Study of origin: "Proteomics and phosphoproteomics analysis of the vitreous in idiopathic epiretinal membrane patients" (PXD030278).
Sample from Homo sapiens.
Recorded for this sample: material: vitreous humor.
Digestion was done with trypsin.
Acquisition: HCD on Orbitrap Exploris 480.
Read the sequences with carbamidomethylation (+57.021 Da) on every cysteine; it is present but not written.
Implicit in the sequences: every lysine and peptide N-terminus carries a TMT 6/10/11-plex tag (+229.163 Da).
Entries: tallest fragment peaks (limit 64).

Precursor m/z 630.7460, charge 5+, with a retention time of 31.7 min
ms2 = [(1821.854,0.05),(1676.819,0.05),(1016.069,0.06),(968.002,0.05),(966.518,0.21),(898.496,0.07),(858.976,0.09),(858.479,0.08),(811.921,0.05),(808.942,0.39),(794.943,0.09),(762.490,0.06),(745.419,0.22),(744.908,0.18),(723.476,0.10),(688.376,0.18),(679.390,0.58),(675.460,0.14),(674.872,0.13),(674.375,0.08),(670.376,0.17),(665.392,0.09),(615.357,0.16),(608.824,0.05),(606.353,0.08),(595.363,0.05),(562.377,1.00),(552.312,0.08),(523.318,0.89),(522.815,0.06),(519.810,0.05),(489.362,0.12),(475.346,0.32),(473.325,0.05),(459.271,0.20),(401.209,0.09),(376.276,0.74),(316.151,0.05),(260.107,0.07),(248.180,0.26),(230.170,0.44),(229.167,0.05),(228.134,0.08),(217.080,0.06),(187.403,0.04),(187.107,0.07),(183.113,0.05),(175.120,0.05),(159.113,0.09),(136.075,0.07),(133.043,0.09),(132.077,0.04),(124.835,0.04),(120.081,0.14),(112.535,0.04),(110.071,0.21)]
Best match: TEIDKPSQMQVTDVQDNSISVK
ID confidence: almost certain
Competing matches: none
Mods: only the fixed ones
Elemental formula: C126[13C]12H232N31[15N]3O46S
Theoretical neutral mass: 3148.6894 Da
Error: +1.3 ppm
Backbone bonds with an ion: 13 of 21
Protein: Fibronectin (FN1, P02751)
Precursor neutral mass: 3148.694 Da
Order not fixed by the main ion series: T1-D4, P6-S7, T12-D13, V14-N17
Fragment assignments: internal SV-CO at 159.113, internal SV at 187.107, internal TD at 217.080, internal QV at 228.134, tag ion at 230.170, internal QM at 260.107, internal VTD at 316.151, y1 at 376.276, y2 at 475.346, b5^2 at 523.318, y3 at 562.377, b7-H2O^2 at 606.353, b7^2 at 615.357, b8-H2O^2 at 670.376, y4 at 675.460, b8^2 at 679.390, b4 at 688.376, b9^2 at 744.908, y5 at 762.490, b10^2 at 808.942, b11^2 at 858.479, b11^2+i at 858.976, b13^2 at 966.518